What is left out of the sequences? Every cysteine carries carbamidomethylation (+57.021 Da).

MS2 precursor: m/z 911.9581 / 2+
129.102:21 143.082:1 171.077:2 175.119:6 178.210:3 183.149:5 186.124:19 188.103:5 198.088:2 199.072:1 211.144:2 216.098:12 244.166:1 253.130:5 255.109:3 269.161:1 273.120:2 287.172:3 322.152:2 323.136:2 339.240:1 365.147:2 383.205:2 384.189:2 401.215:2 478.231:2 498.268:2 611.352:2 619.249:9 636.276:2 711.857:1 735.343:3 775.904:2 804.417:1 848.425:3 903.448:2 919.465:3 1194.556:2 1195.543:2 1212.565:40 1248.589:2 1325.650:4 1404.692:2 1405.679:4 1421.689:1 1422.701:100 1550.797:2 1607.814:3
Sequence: unknown
Precursor neutral mass: 1821.902 Da

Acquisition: Material from Borreliella burgdorferi was analysed. Recorded for this sample: run type: fraction series; strain: B31-5A4; extract: total proteome, high pH reversed-phase fractionation; fraction: fraction 9.